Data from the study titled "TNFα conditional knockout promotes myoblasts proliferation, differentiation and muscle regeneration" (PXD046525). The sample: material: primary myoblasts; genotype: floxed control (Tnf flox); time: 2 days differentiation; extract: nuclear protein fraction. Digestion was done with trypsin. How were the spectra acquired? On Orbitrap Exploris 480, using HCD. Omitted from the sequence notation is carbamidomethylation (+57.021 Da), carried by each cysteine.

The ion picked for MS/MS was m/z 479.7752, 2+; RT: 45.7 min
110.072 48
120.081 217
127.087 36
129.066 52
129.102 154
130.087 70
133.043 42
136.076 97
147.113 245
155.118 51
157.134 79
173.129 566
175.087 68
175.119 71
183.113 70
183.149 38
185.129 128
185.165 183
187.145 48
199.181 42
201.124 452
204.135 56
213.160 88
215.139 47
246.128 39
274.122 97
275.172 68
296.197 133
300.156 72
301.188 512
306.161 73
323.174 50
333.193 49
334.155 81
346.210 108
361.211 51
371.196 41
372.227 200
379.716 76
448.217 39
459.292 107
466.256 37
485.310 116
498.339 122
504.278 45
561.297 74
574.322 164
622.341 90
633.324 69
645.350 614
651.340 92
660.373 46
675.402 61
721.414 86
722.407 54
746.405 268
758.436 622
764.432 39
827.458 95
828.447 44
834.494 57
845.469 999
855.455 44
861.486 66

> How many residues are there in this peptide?
9 residues in total.

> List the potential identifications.
LSLCIAPGK - firm, 99%

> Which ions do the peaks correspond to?
129.102 -> y1-H2O | 130.087 -> y1-NH3 | 133.043 -> immonium C(cam) | 147.113 -> y1 | 157.134 -> int IA-CO | 173.129 -> a2 | 183.113 -> b2-H2O | 185.129 -> int IA | 201.124 -> b2 | 204.135 -> y2 | 246.128 -> int LC-CO | 274.122 -> int LC | 296.197 -> b3-H2O | 301.188 -> y3 | 323.174 -> y6²⁺ | 372.227 -> y4 | 379.716 -> y7²⁺ | 485.310 -> y5
Likely co-fragmented peptide: ISLADIAQK [z=2] - 275.172 -> y2 | 346.210 -> y3 | 459.292 -> y4 | 574.322 -> y5 | 845.469 -> y8